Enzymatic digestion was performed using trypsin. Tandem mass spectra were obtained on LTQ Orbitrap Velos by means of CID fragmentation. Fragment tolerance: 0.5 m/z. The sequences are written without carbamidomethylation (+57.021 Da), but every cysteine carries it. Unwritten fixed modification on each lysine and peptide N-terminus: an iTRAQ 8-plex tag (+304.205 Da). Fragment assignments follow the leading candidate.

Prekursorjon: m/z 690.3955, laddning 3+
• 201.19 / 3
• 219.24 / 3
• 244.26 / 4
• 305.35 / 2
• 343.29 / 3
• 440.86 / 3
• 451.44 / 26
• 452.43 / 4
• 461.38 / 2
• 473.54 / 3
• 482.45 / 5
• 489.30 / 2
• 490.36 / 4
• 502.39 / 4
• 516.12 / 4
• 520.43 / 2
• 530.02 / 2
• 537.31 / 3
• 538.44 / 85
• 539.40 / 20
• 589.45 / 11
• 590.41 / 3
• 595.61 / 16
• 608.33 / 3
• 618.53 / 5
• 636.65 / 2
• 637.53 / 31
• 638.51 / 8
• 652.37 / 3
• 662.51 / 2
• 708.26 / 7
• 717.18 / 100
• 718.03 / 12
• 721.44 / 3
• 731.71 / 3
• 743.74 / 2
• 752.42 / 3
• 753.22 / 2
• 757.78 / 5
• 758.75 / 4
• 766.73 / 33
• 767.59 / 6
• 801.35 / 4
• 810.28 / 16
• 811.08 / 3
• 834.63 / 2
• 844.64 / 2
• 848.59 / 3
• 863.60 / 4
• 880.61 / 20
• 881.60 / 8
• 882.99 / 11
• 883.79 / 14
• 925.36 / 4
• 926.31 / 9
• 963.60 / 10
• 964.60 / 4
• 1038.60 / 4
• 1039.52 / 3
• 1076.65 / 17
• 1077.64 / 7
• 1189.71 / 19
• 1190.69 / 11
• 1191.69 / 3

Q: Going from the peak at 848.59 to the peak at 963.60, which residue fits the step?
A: The step is 115.01; aspartate (D) has residue mass 115.03 and matches it.

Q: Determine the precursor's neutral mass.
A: 2068.165 Da, where the mass equals 3 times (m/z − 1.00728).

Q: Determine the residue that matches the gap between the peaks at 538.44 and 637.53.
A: The residue matching the gap of 99.09 is valine (V), residue mass 99.07.

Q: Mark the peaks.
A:
- y5++, 440.86
- y1+, 451.44
- y1+ M+1, 452.43
- b7++, 482.45
- b2+, 490.36
- y2-H2O+, 520.43
- y2+, 538.44
- y2+ M+1, 539.40
- b3+, 589.45
- b3+ M+1, 590.41
- b9++, 595.61
- y3+, 637.53
- y3+ M+1, 638.51
- b11++, 717.18
- b12++, 766.73
- b13++, 810.28
- b6+, 848.59
- y5-NH3+, 863.60
- y5+, 880.61
- y5+ M+1, 881.60
- b7+, 963.60
- b7+ M+1, 964.60
- b8+, 1076.65
- b8+ M+1, 1077.64
- b9+, 1189.71
- b9+ M+1, 1190.69

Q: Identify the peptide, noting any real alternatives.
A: GQVTGTDLINEVSK, high, 99%

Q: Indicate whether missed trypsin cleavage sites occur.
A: None present.

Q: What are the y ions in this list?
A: y1, y2, y3 and y5.

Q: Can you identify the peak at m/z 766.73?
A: m/z 766.73 represents b12++, namely the first 12 residues (GQVTGTDLINEV), charge 2+.